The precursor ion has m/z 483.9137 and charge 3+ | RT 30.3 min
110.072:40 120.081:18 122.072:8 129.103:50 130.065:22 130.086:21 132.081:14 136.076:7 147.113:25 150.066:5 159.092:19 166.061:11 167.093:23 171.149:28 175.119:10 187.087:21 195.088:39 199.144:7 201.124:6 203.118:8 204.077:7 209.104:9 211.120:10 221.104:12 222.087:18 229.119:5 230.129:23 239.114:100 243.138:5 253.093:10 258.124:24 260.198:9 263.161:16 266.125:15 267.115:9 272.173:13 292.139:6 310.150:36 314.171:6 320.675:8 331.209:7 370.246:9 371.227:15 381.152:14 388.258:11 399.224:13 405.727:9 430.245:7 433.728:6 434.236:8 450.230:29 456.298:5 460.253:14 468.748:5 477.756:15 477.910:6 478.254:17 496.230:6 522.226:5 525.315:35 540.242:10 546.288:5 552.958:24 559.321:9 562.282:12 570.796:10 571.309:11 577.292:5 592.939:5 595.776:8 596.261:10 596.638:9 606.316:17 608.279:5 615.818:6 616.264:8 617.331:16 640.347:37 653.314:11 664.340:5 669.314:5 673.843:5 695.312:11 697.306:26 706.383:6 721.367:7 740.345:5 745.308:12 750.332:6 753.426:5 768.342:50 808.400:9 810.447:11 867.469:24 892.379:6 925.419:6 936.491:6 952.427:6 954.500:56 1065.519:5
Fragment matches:
m/z 147.113: y1 +K
m/z 260.198: y2 +L
m/z 388.258: y3 +Q
m/z 525.315: y4 +H
m/z 263.161: y4 2+
m/z 640.347: y5 +D
m/z 320.675: y5 2+
m/z 753.426: y6 +L
m/z 810.447: y7 +G
m/z 405.727: y7 2+
m/z 867.469: y8 +G
m/z 434.236: y8 2+
m/z 954.500: y9 +S
m/z 477.756: y9 2+
m/z 570.796: y10 2+ +W
m/z 606.316: y11 2+ +A
m/z 450.230: y12 3+ +H
m/z 239.114: b2 +TH
m/z 310.150: b3 +A
m/z 496.230: b4 +W
m/z 292.139: b5 2+ +S
m/z 697.306: b7 +GG
m/z 925.419: b9 +LD
m/z 595.776: b11 2+ +HQ
m/z 129.103: y1-H2O
m/z 130.086: y1-NH3
m/z 370.246: y3-H2O
m/z 371.227: y3-NH3
m/z 936.491: y9-H2O
m/z 468.748: y9-H2O 2+
m/z 562.282: y10-NH3 2+
m/z 221.104: b2-H2O
m/z 211.120: a2
m/z 669.314: a7
m/z 477.910: parent-H2O 3+
m/z 201.124: int(LD-CO)
m/z 209.104: int(HA)
m/z 229.119: int(LD)
m/z 230.129: int(AW-CO)
m/z 253.093: int(DH)
m/z 258.124: int(AW)
m/z 266.125: int(HQ)
m/z 381.152: int(DHQ)
m/z 110.072: imm. H
m/z 159.092: imm. W
m/z 478.254: y9 2+ M+1
Sequence: THAWSGGLDHQLK, probability 99%
Elemental formula: C64H96N20O19
Theoretical neutral mass: 1448.7161 Da
Precursor mass error: +2.2 ppm
Intensity explained: 58%
Bond coverage: 12 of 12
Protein: Mitotic checkpoint protein BUB3 (BUB3, O43684)
Position in protein: 68-80
Precursor neutral mass: 1448.719 Da

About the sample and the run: Taxonomy: Homo sapiens. How were the ions fragmented? By HCD.